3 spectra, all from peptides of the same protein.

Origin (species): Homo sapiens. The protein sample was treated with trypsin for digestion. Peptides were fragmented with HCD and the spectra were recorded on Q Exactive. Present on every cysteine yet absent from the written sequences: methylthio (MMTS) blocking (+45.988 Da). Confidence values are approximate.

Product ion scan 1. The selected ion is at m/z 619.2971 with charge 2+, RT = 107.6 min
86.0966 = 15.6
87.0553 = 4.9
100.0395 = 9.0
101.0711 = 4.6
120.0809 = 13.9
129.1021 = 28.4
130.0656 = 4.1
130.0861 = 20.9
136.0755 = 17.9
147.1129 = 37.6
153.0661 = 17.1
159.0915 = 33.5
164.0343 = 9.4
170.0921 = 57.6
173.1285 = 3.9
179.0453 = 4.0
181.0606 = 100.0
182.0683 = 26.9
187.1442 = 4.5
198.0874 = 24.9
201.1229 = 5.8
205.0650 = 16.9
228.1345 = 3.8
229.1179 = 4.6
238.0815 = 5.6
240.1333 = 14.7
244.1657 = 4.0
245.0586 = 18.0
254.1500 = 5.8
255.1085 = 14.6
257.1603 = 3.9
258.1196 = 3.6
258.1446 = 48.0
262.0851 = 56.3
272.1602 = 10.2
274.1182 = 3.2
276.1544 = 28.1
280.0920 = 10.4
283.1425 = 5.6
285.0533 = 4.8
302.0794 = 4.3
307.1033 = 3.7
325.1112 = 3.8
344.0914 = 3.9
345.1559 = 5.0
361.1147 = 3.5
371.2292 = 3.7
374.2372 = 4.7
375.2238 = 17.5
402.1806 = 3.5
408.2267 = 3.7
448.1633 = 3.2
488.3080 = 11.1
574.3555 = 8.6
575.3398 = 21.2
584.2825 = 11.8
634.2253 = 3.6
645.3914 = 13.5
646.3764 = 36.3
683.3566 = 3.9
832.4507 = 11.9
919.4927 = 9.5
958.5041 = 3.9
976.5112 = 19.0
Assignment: NM(+15.99)GSWASLVQ(+0.98)K
Conf.: almost certain, 98%
Alternative assignments: none
Ion assignments: Imm-L/I 86.0966; a_1 87.0553; y_1-H2O 129.1021; y_1-NH3 130.0861; y_1 147.1129; Imm-W 159.0915; b_2-CH4SO 198.0874; b_2-NH3 245.0586; int(ASL-H2O) 254.1500; b_3-CH4SO 255.1085; y_2-H2O 258.1446; b_2 262.0851; int(ASL) 272.1602; y_2 276.1544; b_3-NH3 302.0794; int(SWA) 345.1559; int(ASLV) 371.2292; y_3 375.2238; y_4 488.3080; y_5 575.3398; y_6 646.3764; y_7 832.4507; y_8 919.4927; y_9-H2O 958.5041; y_9 976.5112

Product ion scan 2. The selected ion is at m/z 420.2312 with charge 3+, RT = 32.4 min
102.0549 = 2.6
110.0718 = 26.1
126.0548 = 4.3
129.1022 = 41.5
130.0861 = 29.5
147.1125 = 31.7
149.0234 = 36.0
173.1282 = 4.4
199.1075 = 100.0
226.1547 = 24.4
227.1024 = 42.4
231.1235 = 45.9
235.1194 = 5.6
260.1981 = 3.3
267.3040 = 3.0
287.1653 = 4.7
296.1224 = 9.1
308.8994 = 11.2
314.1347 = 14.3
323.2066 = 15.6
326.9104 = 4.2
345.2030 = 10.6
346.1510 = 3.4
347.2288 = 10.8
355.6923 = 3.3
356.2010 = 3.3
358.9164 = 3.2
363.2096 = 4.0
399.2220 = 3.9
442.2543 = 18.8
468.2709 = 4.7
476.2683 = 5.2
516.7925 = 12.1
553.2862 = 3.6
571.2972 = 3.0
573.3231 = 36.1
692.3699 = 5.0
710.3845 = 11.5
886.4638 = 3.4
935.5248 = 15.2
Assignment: PEPPKHPESIK
Conf.: almost certain, 99%
Alternative assignments: none
Ion assignments: Imm-E 102.0549; Imm-H 110.0718; y_1-H2O 129.1022; y_1-NH3 130.0861; y_1 147.1125; a_2 199.1075; int(PK) 226.1547; b_2 227.1024; int(HP) 235.1194; y_2 260.1981; y_5^2 287.1653; int(PES-H2O) 296.1224; int(PES) 314.1347; int(PPK) 323.2066; y_3 347.2288; y_6^2 355.6923; y_8^2 468.2709; y_4 476.2683; y_9^2 516.7925; y_5 573.3231; y_6-H2O 692.3699; y_6 710.3845; y_8 935.5248

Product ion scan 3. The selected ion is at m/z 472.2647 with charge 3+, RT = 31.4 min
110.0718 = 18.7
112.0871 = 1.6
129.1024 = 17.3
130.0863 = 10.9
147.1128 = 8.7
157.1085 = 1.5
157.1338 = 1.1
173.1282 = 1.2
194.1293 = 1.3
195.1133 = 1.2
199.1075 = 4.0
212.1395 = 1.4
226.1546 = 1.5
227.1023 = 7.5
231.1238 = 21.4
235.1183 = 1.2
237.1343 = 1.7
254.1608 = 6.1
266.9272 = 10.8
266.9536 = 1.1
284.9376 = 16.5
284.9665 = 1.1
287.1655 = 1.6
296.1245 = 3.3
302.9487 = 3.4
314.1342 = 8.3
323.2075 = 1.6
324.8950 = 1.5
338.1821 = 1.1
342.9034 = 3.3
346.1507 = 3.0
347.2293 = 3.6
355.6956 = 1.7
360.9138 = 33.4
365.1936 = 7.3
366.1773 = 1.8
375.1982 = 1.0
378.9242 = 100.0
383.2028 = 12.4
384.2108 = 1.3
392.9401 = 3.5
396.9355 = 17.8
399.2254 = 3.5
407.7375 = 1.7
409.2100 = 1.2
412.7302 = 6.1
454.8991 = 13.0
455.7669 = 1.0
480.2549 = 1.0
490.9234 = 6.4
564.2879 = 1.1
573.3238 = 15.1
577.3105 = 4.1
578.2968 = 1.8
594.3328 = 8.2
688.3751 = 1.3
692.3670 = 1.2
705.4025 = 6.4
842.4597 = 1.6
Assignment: RPEPPKHPESIK
Conf.: almost certain, 99%
Alternative assignments: none
Ion assignments: Imm-H 110.0718; Imm-R-NH3 112.0871; y_1-H2O 129.1024; y_1-NH3 130.0863; y_1 147.1128; b_2-NH3 237.1343; b_2 254.1608; y_5^2 287.1655; int(PES-H2O) 296.1245; int(PES) 314.1342; int(PPK) 323.2075; y_3 347.2293; y_6^2 355.6956; b_3-H2O 365.1936; b_3-NH3 366.1773; b_3 383.2028; b_7-H2O^2 412.7302; b_4 480.2549; y_5 573.3238; b_5 577.3105; b_10^2 578.2968; b_6-NH3 688.3751; y_6-H2O 692.3670; b_6 705.4025; b_7 842.4597

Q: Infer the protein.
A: Bromodomain-containing protein 4 (BRD4, O60885).

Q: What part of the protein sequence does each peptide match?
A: RPEPPKHPESIK (1130-1141), PEPPKHPESIK (1131-1141), NMGSWASLVQK (1198-1208).

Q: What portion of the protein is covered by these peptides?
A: The coverage comes to 23 of 1362 residues, or 2%.